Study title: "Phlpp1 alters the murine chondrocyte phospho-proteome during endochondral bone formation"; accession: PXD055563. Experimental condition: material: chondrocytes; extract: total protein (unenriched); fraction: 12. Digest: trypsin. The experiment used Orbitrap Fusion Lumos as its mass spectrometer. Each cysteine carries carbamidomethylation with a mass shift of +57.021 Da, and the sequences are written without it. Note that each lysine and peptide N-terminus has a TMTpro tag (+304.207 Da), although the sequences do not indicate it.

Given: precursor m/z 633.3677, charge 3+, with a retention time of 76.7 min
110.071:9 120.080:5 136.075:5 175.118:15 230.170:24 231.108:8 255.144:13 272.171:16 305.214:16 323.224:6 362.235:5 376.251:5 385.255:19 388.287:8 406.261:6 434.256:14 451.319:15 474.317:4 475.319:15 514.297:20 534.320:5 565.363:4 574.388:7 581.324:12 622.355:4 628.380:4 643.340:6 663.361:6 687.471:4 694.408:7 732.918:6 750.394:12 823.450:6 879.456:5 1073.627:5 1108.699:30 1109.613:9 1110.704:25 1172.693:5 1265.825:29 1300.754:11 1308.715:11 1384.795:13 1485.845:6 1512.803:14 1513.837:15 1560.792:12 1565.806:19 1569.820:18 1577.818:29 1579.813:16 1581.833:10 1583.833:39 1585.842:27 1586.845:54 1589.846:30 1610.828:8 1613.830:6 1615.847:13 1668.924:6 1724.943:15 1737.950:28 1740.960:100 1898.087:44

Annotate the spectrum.
1898.087 = prec | 514.297 = y(4) | 385.255 = y(3) | 272.171 = y(2) | 305.214 = whole tag | 175.118 = y(1) | 1513.837 = b(7) | 434.256 = b(1) | 255.144 = y(2)-NH3 | 1384.795 = b(6) | 581.324 = b(2) | 694.408 = b(3) | 823.450 = b(4) | 732.918 = y(9)²⁺ | 406.261 = a(1) | 1485.845 = a(7) | 643.340 = y(5) | 120.080 = imm F | 628.380 = b(5)²⁺

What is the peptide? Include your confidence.
EFLEKEELPR, 99%

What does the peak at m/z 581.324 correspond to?
What appears at m/z 581.324 is b(2), namely the first 2 residues (EF), charge 1+.